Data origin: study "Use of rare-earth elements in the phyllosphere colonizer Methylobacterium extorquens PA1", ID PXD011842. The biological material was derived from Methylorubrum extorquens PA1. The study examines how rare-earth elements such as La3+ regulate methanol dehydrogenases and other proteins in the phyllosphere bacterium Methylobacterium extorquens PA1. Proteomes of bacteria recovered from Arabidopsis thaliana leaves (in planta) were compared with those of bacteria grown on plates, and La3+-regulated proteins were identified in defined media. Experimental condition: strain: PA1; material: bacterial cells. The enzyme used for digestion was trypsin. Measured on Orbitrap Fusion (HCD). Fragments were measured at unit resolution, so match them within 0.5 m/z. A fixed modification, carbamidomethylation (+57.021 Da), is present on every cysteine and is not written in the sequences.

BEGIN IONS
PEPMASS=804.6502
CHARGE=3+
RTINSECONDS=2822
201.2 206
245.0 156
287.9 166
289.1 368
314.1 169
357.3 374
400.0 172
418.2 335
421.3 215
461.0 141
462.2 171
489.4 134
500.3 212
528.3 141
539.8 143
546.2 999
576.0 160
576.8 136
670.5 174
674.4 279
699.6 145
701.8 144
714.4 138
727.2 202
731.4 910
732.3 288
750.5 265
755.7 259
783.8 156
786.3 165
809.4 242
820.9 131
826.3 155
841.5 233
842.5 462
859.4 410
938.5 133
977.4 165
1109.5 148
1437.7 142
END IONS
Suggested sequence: N[Deamidated]GFDEDEEGDDETVQGQGAEGGR (leaning)
Measured neutral mass: 2410.929 Da
Annotation:
mz,ion
289.1,y3
418.2,y4
489.4,y5
528.3,y6-H2O
546.2,y6
674.4,y7
714.4,y8-NH3
731.4,y8
732.3,y8 13C
841.5,b15++ or y9-H2O
842.5,y9-NH3
859.4,y9
1109.5,b10